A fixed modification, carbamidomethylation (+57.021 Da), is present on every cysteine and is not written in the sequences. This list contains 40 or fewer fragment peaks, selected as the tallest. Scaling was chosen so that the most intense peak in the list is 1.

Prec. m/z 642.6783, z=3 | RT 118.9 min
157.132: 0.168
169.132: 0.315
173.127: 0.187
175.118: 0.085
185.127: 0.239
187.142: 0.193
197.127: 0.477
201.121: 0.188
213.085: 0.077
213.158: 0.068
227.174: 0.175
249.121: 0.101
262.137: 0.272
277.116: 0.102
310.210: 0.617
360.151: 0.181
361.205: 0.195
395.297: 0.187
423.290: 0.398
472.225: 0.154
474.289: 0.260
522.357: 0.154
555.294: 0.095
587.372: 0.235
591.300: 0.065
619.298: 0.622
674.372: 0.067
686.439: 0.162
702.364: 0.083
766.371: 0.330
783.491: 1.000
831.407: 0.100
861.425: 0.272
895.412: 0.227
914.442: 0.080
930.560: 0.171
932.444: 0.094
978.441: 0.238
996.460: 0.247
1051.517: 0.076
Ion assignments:
mz,ion
262.14,y2 +DK
361.21,y3 +V
474.29,y4 +L
587.37,y5 +I
686.44,y6 +V
783.49,y7 +P
930.56,y8 +F
472.23,b4
619.30,b5 +F
766.37,b6 +F
895.41,b7 +E
996.46,b8 +T
702.36,b6-CH4SO
831.41,b7-CH4SO
978.44,b8-H2O
591.30,a5
169.13,int. PV-CO
197.13,int. PV
213.16,int. VI
227.17,int. IL
249.12,int. TF
277.12,int. FE
310.21,int. PVI
423.29,int. PVIL
522.36,int. PVILV
Top hit: RM[Oxidation]PAFFETFPVILVDK
ID confidence: 99%
Other possibilities: none found
Modifications: oxidation on M2
Molecular formula: C92H140N20O23S
Theoretical neutral mass: 1925.0121 Da
Precursor error: +0.5 ppm
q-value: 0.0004
Observed mass: 1925.013 Da
Order taken from the database: R1-A4, D15-K16

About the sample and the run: The peptides result from digestion with trypsin. Data acquired on Q Exactive.